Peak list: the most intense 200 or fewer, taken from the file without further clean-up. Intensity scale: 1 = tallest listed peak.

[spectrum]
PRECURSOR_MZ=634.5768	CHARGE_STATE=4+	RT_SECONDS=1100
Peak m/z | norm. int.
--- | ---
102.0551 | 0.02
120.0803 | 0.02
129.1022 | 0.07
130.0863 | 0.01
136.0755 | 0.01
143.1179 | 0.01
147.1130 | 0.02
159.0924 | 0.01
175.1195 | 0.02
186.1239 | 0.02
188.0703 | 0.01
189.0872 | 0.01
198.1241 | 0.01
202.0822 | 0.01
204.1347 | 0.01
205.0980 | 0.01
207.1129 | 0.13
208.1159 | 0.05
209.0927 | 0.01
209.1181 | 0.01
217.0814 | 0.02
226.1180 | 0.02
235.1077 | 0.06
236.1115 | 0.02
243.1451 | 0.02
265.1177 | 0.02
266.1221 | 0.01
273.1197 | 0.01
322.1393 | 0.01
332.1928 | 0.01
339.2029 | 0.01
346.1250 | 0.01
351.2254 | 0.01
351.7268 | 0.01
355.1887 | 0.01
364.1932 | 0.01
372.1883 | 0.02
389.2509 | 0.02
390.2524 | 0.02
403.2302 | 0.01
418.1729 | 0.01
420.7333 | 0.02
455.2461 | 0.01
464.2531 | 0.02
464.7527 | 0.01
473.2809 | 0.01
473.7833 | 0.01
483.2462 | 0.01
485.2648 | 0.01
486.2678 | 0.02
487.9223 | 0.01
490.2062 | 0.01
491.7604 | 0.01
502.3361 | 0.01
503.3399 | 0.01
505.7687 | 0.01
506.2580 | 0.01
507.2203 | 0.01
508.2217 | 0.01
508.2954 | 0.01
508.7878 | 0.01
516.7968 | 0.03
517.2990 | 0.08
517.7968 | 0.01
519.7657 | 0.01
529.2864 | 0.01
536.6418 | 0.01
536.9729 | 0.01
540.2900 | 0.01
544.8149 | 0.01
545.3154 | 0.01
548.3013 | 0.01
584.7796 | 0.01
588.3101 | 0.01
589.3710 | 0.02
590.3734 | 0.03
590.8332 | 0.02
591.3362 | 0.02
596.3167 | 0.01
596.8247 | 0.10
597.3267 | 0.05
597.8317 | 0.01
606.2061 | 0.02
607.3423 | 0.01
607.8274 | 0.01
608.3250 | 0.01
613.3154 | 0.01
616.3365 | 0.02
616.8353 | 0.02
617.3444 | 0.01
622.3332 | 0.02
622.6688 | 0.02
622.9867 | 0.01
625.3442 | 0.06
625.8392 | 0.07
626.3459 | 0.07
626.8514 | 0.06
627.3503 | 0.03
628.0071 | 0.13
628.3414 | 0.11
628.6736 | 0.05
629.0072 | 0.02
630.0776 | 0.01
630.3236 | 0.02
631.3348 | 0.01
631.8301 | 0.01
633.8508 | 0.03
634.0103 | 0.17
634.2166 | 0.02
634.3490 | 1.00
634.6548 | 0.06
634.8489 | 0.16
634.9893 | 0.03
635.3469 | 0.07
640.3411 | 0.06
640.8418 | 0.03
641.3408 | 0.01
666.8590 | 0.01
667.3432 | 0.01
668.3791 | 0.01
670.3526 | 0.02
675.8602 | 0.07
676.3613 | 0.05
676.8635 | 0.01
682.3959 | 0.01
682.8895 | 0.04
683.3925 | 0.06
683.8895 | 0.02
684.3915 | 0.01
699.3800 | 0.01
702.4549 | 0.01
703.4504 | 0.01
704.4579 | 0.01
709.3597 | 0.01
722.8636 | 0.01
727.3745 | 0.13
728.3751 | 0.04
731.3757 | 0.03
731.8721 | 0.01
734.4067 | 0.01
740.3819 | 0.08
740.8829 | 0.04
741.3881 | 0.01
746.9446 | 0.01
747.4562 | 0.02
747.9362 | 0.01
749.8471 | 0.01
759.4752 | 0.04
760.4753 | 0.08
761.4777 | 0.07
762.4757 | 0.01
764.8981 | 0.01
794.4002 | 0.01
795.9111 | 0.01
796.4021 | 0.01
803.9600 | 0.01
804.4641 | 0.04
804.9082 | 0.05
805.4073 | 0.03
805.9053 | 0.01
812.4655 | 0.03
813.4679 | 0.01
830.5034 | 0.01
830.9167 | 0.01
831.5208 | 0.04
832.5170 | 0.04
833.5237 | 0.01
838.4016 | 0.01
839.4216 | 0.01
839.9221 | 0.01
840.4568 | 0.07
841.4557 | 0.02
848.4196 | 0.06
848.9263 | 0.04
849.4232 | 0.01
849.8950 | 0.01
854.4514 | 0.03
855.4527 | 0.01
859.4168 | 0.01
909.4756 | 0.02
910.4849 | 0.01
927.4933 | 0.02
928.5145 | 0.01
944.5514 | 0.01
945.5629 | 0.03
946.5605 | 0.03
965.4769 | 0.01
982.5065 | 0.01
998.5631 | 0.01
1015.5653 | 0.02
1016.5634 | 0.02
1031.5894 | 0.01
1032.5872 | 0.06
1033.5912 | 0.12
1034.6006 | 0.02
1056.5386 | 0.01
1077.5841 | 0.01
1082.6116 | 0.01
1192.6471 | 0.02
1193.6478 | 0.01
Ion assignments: 147.1130 y1 +K, 204.1347 y2 +G, 332.1928 y4 +GA, 403.2302 y5 +A, 540.2900 y6 +H, 668.3791 y7 +K, 854.4514 y9 +GE, 982.5065 y10 +Q, 491.7604 y10²⁺, 548.3013 y11²⁺ +L, 1192.6471 y12 +P, 596.8247 y12²⁺, 640.3411 y13²⁺ +S, 675.8602 y14²⁺ +A, 740.3819 y15²⁺ +E, 804.9082 y16²⁺ +E, 848.4196 y17²⁺ +S, 486.2678 b4, 670.3526 b6 +PS, 727.3745 b7 +G, 364.1932 b7²⁺, 840.4568 b8 +L, 420.7333 b8²⁺, 927.4933 b9 +S, 464.2531 b9²⁺, 1056.5386 b10 +E, 129.1022 y1-H2O, 130.0863 y1-NH3, 186.1239 y2-H2O, 965.4769 y10-NH3, 483.2462 y10-NH3²⁺, 1077.5841 y11-H2O, 588.3101 y12-NH3²⁺, 631.3348 y13-H2O²⁺, 666.8590 y14-H2O²⁺, 667.3432 y14-NH3²⁺, 731.3757 y15-H2O²⁺, 839.4216 y17-H2O²⁺, 709.3597 b7-H2O, 355.1887 b7-H2O²⁺, 909.4756 b9-H2O, 455.2461 b9-H2O²⁺, 519.7657 b10-H2O²⁺, 584.7796 b11-NH3²⁺, 102.0551 a1, 699.3800 a7, 812.4655 a8, 630.0776 parent-H2O⁴⁺, 630.3236 parent-NH3⁴⁺, 339.2029 int(PLQ), 346.1250 int(SEE), 464.7527 b9²⁺+i, 597.3267 y12²⁺+i, 597.8317 y12²⁺+2i, 640.8418 y13²⁺+i, 641.3408 y13²⁺+2i, 676.3613 y14²⁺+i, 676.8635 y14²⁺+2i, 728.3751 b7+i, 731.8721 y15-H2O²⁺+i, 740.8829 y15²⁺+i, 741.3881 y15²⁺+2i, 805.4073 y16²⁺+i, 805.9053 y16²⁺+2i, 813.4679 a8+i, 839.9221 y17-H2O²⁺+i, 841.4557 b8+i, 848.9263 y17²⁺+i, 849.4232 y17²⁺+2i, 855.4527 y9+i, 910.4849 b9-H2O+i, 1193.6478 y12+i
Top candidate: ERISPSGLSEEASPLQGEKHAGAGK [0.99]
Modified residues: none | Chemical formula: C106H175N33O39 | Error: +2.2 ppm | Share of listed intensity explained: 28% | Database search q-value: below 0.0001 | Protein's organism: Akkermansia muciniphila | Measured neutral mass: 2534.278 Da
Apparently also in the isolation window: SFSNAGLSIGGKK (2+), giving 235.1077 b2, 322.1393 b3, 389.2509 y4, 502.3361 y5, 507.2203 b5, 589.3710 y6, 702.4549 y7, 759.4752 y8, 944.5514 y10, 1031.5894 y11

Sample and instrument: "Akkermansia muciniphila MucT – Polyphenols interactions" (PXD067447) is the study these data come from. Sample source (organism): Akkermansia muciniphila ATCC BAA-835. enzyme=trypsin. Recorded with HCD fragmentation (instrument: Orbitrap Exploris 480).